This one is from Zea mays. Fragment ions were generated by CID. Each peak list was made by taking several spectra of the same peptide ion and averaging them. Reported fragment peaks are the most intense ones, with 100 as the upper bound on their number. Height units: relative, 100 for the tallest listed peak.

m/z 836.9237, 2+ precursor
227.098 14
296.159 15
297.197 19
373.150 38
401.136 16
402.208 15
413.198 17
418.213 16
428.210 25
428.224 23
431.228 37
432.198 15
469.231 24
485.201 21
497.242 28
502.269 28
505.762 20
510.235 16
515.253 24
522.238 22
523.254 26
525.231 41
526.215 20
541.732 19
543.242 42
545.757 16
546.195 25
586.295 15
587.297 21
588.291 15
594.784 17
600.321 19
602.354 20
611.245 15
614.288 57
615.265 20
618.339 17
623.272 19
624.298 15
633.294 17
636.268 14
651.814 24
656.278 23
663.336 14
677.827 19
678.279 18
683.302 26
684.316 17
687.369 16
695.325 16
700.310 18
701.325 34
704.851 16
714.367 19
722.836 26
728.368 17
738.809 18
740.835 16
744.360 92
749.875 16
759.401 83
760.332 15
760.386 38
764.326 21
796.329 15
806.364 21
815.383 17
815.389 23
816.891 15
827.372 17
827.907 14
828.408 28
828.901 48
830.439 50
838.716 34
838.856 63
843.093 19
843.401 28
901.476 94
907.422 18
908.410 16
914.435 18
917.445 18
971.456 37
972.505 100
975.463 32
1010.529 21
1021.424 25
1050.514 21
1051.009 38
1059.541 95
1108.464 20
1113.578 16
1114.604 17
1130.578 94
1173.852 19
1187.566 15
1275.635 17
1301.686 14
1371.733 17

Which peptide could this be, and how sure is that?
WN[Deamidated]AGLASAAAGTVAQQR
Confidence: confident

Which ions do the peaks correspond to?
b3: 373.150
y3: 431.228
y4: 502.269
a5: 515.253
b5-H2O: 525.231
b5-NH3: 526.215
b5: 543.242
a6: 586.295
b6: 614.288
y15-NH3++: 677.827
b7-H2O: 683.302
b7-NH3: 684.316
b7: 701.325
y7: 759.401
a9: 815.389
p-H2O++: 827.907
p-NH3++: 828.408
p-NH3++ M+1: 828.901
y8: 830.439
b9: 843.401
y9: 901.476
b10: 914.435
b11: 971.456
y10: 972.505
y11: 1059.541
y12-NH3: 1113.578
y12: 1130.578
y15: 1371.733

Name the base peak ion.
The peak at m/z 972.505 is the ion y10, which here means the last 10 residues (AAAGTVAQQR), charge 1+.

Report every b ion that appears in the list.
b3, b5, b6, b7, b9, b10 and b11.

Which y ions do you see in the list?
y3, y4, y7, y8, y9, y10, y11, y12 and y15.

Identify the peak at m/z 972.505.
m/z 972.505 is y10: the last 10 residues (AAAGTVAQQR), charge 1+.